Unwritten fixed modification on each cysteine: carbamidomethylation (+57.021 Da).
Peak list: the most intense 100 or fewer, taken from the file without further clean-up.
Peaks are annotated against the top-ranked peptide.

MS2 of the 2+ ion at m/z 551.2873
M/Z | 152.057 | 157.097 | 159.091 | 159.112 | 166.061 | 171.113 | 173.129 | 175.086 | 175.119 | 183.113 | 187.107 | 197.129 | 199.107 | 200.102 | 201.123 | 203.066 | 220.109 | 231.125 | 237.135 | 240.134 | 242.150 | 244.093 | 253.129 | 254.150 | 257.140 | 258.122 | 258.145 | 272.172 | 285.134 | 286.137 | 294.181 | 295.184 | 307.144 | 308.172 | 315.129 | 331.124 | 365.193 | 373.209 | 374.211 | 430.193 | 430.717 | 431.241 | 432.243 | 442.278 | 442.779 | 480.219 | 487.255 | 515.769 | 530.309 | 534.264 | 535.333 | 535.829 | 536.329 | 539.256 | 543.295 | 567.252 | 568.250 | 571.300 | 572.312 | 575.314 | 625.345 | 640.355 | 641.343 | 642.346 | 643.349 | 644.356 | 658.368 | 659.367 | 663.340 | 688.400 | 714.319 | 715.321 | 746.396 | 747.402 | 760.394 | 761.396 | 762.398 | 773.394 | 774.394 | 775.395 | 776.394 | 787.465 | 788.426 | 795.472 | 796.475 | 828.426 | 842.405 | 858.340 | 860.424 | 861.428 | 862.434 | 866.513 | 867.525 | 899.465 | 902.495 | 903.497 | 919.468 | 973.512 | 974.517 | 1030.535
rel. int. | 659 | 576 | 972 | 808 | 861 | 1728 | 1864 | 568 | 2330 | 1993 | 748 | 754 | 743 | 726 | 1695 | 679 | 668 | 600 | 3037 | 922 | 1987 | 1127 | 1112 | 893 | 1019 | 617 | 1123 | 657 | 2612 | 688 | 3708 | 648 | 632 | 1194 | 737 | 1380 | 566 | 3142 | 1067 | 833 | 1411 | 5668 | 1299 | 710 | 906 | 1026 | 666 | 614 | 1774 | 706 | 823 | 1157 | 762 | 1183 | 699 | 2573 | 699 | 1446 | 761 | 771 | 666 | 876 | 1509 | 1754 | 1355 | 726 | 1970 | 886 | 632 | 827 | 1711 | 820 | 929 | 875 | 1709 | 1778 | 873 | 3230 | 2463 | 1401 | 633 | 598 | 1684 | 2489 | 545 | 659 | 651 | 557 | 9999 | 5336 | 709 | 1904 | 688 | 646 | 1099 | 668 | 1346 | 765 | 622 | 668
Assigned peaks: 294.181 [y2 +FK], 431.241 [y3 +H], 530.309 [y4 +V], 658.368 [y5 +Q], 773.394 [y6 +D], 860.424 [y7 +S], 430.717 [y7++], 973.512 [y8 +L], 487.255 [y8++], 1030.535 [y9 +G], 515.769 [y9++], 242.150 [b3 +AGL], 641.343 [y5-NH3], 240.134 [int. GLS-H2O], 258.145 [int. GLS], 331.124 [int. SDQ], 365.193 [int. QVH], 430.193 [int. SDQV], 480.219 [int. DQVH], 295.184 [y2 iso1], 432.243 [y3 iso1], 659.367 [y5 iso1], 774.394 [y6 iso1], 775.395 [y6 iso2], 776.394 [y6 iso3], 861.428 [y7 iso1], 862.434 [y7 iso2], 974.517 [y8 iso1]
Putative peptide: AGLSDQVHFK
Reliability: 0.99
PTMs: none
Theoretical neutral mass: 1100.5615 Da
Share of listed intensity explained: 40%
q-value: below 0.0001
From protein: Cyclopropane-fatty-acyl-phospholipid synthase (cfa, Q5LS52)
Taxon: Ruegeria pomeroyi
Precursor neutral mass: 1100.560 Da
Further peaks fit a co-eluting peptide: VTAWAPTPEK, charge 2, m/z 550.29; its peaks: 201.123 [b2], 373.209 [y3], 642.346 [y6], 828.426 [y7], 899.465 [y8]

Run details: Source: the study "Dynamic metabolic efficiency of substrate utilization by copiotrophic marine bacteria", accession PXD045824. Organisms in this study: Alteromonas macleodii and Ruegeria pomeroyi DSS-3. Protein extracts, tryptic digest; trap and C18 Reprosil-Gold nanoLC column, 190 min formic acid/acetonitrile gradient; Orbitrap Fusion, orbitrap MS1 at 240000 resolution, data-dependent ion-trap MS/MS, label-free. Recorded for this sample: strain: DSS-3; material: cells; medium: glucose + acetate. Peptides were produced with trypsin as the protease. Which instrument? Orbitrap Fusion.